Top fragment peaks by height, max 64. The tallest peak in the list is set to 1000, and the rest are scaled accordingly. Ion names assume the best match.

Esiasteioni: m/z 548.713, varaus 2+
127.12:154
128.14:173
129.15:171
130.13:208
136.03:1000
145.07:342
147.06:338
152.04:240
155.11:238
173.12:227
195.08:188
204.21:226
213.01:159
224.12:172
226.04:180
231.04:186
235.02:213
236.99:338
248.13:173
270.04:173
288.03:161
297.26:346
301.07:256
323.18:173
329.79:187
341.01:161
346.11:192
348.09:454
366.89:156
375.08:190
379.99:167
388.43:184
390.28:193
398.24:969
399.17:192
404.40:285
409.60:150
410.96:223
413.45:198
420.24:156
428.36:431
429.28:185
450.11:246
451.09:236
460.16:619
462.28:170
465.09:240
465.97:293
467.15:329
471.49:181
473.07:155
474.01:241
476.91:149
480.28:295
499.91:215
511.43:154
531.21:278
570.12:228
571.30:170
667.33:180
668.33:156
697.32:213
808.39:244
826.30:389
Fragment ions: y_1 +K 147.06; y_2 +G 204.21; y_3 +P 301.07; y_4 +P 398.24; b_2 +AT 173.12; y_5-H3PO4 467.15; y_7-H3PO4 697.32; y_8-H3PO4 826.30; b_2-H2O 155.11; a_2 145.07; precursor-H3PO4 2+ 499.91
Best hit: ATEDDS[Phospho]PPGK
Certainty: near certain
Mods: phosphorylation on S6 | Calculated mass: 1095.4121 Da | Bond coverage: 5 of 9 | Protein's organism: Mus musculus | Stretches of unproven order: A1-T2, E3-S6

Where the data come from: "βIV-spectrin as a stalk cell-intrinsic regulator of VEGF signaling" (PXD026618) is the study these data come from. Sample origin: Mus musculus. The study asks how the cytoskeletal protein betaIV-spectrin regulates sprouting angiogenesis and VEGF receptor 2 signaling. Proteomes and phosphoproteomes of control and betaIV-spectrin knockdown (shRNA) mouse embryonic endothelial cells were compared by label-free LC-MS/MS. The sample: material: endothelial cells; extract: phosphopeptide enrichment, TiO2. The spectra were recorded on Orbitrap Fusion Lumos. The fragment scans are low resolution (about ±0.5 m/z).